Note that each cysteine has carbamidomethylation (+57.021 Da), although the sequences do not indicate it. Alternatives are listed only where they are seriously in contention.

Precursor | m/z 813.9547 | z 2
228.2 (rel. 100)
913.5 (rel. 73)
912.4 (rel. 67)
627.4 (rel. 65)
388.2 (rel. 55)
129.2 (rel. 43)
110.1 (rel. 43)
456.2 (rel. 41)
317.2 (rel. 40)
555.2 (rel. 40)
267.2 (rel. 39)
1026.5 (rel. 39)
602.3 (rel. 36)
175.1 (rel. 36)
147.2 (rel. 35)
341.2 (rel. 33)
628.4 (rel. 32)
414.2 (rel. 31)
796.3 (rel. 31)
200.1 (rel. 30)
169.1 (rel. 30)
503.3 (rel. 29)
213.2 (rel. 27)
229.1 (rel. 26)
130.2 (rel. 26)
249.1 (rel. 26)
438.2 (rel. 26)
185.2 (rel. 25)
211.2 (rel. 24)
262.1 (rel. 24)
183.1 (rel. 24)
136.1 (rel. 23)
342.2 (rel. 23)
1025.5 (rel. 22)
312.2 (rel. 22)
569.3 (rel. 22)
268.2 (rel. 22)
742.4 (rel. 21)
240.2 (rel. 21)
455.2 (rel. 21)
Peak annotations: 147.2 y1+, 317.2 y3+, 414.2 y4+, 627.4 y6+, 742.4 y7+, 912.4 y9+, 1025.5 y10+, 228.2 b2+, 341.2 b3+, 455.2 b4+, 602.3 b5+, 129.2 y1-H2O+, 211.2 b2-NH3+, 438.2 b4-NH3+, 200.1 a2+, 628.4 y6+ isotope
Candidates, best first: {"INLNM(+15.99)IGLDGRPAVK": "99%"}
Intensity explained: 45%; Measured neutral mass: 1625.895 Da

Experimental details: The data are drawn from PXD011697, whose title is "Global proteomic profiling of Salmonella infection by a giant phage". The specimen is from Salmonella phage SPN3US. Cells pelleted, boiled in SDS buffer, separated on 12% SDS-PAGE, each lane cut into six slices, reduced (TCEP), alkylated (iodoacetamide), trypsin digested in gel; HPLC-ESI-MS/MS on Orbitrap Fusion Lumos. The sample: material: cells; medium: M9CA medium with glucose. Digest: trypsin. These spectra were measured on Orbitrap Fusion Lumos. Fragment tolerance: 0.5 m/z.